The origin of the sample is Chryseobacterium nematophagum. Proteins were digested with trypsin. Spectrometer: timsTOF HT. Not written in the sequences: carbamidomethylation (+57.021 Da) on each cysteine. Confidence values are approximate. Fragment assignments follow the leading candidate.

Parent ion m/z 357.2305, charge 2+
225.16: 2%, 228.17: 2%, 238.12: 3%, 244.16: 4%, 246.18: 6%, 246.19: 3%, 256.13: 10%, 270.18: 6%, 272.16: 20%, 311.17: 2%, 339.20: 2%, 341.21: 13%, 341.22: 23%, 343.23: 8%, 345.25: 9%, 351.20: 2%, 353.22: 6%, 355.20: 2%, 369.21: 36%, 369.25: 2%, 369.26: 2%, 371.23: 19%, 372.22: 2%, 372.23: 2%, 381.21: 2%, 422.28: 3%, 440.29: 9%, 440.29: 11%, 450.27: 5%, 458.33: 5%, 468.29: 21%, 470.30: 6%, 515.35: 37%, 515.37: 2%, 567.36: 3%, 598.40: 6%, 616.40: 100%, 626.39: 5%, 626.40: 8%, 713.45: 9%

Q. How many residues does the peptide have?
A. It has 7 residues.

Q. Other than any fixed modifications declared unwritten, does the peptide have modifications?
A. The answer is no.

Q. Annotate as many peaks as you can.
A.
246.18 y2+
345.25 y3+
458.33 y4+
515.35 y5+
616.40 y6+
256.13 b3+
369.21 b4+
468.29 b5+
567.36 b6+
228.17 y2-H2O+
598.40 y6-H2O+
238.12 b3-H2O+
351.20 b4-H2O+
450.27 b5-H2O+
440.29 a5+
713.45 precursor+
270.18 int GIV
272.16 int TGI
369.25 int GIVV
371.23 int TGIV

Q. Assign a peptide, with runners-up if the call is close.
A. PTGIVVK
Assignment confidence: 99%
Other candidates: none

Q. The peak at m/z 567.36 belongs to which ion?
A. Ion: b6+. m/z: 567.36. Corresponds to the first 6 residues (PTGIVV), charge 1+.

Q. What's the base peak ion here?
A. m/z 616.40, ion y6+, the last 6 residues (TGIVVK), charge 1+.